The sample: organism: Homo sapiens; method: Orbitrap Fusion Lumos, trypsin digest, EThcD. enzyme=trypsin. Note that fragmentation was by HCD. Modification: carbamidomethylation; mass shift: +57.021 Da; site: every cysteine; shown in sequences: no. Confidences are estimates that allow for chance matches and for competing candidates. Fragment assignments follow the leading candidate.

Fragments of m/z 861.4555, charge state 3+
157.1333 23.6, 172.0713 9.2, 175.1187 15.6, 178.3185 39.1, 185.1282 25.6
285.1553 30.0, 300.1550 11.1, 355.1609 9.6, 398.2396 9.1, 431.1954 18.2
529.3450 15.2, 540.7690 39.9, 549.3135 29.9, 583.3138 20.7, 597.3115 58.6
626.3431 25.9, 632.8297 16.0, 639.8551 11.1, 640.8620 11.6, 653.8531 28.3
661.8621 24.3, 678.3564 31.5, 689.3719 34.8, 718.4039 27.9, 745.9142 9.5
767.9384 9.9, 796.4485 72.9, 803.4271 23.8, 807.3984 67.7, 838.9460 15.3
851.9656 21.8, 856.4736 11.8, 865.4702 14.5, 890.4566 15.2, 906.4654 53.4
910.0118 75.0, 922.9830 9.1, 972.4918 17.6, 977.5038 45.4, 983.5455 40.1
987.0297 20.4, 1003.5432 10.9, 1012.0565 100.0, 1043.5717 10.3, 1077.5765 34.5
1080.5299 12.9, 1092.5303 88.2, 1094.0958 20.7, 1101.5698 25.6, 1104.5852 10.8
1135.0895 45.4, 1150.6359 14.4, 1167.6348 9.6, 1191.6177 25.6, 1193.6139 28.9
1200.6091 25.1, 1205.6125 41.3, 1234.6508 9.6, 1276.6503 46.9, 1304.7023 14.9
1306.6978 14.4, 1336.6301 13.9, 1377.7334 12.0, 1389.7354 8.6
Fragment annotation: int. IA-CO 157.1333, y1+ 175.1187, int. IA 185.1282, int. ADL 300.1550, b10++ 540.7690, y5+ 549.3135, b11++ 597.3115, b12++ 653.8531, y6+ 678.3564, b13++ 689.3719, b14++ 745.9142, b15++ 803.4271, y7+ 807.3984, b16++ 838.9460, y8+ 906.4654, y9+ 977.5038, b10+ 1080.5299, y10+ 1092.5303, b11+ 1193.6139, y11+ 1205.6125, y12+ 1276.6503, b12+ 1306.6978, b13+ 1377.7334, y13+ 1389.7354
Match: LDDKVVHSADLIALDAVEEGGIFR, probable, 90%
Chemical formula: C114H184N30O38 | Theoretical neutral mass: 2581.3388 Da | Precursor mass error: +2.3 ppm | Intensity explained: 45% | Measured neutral mass: 2581.345 Da | Residues whose order the peaks leave open: L1-D10, G20-F23
Probable co-eluting peptide: NGLITLKDPTNILSTIKDITGNDK, charge 3, m/z 862.15; its peaks: b2+ 172.0713, b3+ 285.1553, b4+ 398.2396, y8+ 890.4566, y9+ 1003.5432, y10+ 1104.5852, b11+ 1167.6348, y11+ 1191.6177, y12+ 1304.7023